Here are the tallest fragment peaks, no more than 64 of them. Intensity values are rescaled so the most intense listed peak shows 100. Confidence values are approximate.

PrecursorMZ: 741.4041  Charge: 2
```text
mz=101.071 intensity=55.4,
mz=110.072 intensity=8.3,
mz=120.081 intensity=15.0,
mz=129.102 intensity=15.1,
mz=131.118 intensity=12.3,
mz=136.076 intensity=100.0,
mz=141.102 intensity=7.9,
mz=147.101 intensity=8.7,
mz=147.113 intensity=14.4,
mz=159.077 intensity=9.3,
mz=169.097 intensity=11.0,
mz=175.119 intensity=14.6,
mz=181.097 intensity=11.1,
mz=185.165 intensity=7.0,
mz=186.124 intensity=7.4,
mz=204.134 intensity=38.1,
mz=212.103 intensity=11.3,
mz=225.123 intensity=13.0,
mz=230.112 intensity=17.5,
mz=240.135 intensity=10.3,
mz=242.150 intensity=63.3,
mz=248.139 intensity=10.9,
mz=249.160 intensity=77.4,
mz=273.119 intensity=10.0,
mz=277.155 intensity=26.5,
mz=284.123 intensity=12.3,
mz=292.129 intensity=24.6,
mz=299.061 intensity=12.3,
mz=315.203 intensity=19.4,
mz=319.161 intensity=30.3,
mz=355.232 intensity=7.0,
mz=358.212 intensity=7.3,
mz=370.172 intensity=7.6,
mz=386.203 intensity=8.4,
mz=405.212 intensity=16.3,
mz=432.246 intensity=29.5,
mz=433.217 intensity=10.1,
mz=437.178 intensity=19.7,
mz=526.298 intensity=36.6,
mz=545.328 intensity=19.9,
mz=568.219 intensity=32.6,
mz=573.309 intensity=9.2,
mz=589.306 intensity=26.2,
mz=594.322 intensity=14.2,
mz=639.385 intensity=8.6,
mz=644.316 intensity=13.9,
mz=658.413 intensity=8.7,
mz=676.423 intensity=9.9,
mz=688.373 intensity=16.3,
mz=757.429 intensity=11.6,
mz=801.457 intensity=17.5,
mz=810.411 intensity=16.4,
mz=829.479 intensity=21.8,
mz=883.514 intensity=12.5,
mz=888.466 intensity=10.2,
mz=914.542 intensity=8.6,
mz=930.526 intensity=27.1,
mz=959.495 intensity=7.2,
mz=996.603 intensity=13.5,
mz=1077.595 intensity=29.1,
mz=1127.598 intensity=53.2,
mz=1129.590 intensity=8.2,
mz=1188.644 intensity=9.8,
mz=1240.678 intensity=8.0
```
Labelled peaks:
ion	m/z
y1 +K	147.113
y2 +G	204.134
y3 +D	319.161
y4 +L	432.246
y5 +L	545.328
y6 +L	658.413
y8 +GN	829.479
y9 +T	930.526
y10 +F	1077.595
b2 +LY	277.155
b3 +Q	405.212
y1-H2O	129.102
y2-H2O	186.124
y11-H2O 2+	594.322
a2	249.160
internal-TGN	273.119
internal-TGNL	386.203
immonium Q	101.071
immonium F	120.081
immonium Y	136.076
What it could be:
#1 LYQFTGNLLLDGK [99%]
Elemental formula: C69H108N16O20
Theoretical neutral mass: 1480.7926 Da
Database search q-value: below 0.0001
Protein: Phospholipid-transporting ATPase (CHLRE_12g536000v5, A0A2K3D560)
Protein positions: 218-230
Order taken from the database: L1-Y2, G6-N7
Another precursor seems to contribute: SATQVIMLLPNPAK/2 at m/z 741.92, with b2 159.077, y3 315.203, y5 526.298, y6 639.385, y8 883.514

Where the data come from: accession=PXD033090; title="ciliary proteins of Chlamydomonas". Taxon: Chlamydomonas reinhardtii. Recorded for this sample: strain: 21gr (CC-1690, mt+); genotype: wild type; material: cilia. The sample was digested using trypsin. Spectra were recorded on Q Exactive HF using HCD fragmentation.